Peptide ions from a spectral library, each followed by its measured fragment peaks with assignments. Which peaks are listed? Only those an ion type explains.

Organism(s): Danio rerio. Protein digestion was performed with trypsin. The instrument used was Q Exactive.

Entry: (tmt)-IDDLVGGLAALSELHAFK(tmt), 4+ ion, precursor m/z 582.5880
110.072 22 imm. H
115.087 2 int. AA-CO
143.081 2 int. AA
143.118 4 int. GL-CO
157.134 5 int. LA-CO
171.113 2 int. GL
181.109 3 int. HA-CO
183.113 3 int. LS-H2O
185.129 5 int. LA
201.123 2 int. LS
209.103 5 int. HA
217.082 6 int. SE
223.155 2 int. LH-CO
228.134 6 int. GGL
230.170 12 intact tag
242.150 3 int. GLA
251.150 3 int. LH
256.166 3 int. LAA
299.171 3 int. GGLA
312.155 3 int. LSE-H2O
315.259 2 a1+
322.188 2 int. LHA
330.166 3 int. LSE
343.254 5 b1+
366.224 11 y4++
376.276 15 y1+
380.192 2 int. ELH
401.204 2 int. ALSE
458.281 8 b2+
467.225 4 int. SELH
523.344 31 y2+
530.803 4 y7++
573.309 100 b3+
594.382 46 y3+
622.865 3 y9++
658.396 7 a4+
668.379 2 b4-H2O+
686.392 52 b4+
731.440 21 y4+
757.466 3 a5+
785.462 9 b5+
842.483 7 b6+
844.524 5 y5+
871.508 2 a7+
899.504 26 b7+
973.569 3 y6+
1060.602 4 y7+
Reliability: 99%

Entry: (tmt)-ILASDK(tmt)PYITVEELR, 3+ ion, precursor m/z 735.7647
158.092 7 y1-NH3+
175.119 40 y1+
230.170 100 intact tag
288.203 23 y2+
315.260 8 a1+
343.254 37 b1+
456.339 8 b2+
543.851 18 b6++
673.909 10 b8++
729.433 18 b5+
738.936 21 y10++
1119.606 19 y9+
Reliability: 99%